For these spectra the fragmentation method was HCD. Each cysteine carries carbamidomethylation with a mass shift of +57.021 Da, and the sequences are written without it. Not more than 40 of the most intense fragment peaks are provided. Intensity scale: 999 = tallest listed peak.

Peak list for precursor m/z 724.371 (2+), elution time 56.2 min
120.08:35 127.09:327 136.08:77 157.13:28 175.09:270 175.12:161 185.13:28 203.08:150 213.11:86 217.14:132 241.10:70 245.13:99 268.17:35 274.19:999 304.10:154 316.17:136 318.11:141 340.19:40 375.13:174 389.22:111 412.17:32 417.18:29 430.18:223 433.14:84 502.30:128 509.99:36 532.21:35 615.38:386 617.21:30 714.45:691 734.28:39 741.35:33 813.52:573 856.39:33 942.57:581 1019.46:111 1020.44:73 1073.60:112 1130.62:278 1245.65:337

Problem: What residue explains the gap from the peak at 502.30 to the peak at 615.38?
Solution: Taking the difference yields 113.08, in agreement with leucine or isoleucine (L/I), residue mass 113.08.

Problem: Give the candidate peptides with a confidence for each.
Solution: {"AMDGMEVVILDVR": "firm, 99%"}

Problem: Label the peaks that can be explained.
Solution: a2 at 175.09, y1 at 175.12, b2 at 203.08, y2 at 274.19, int. MDG at 304.10, b3 at 318.11, b4 at 375.13, y3 at 389.22, int. GMEV at 417.18, int. DGME at 433.14, y4 at 502.30, y5 at 615.38, b6-H2O at 617.21, y6 at 714.45, b7 at 734.28, y7 at 813.52, y8 at 942.57, y9 at 1073.60, y10 at 1130.62, y11 at 1245.65

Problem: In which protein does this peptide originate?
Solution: DDB1- and CUL4-associated factor 7 (DCAF7, P61962), residues 241 to 253.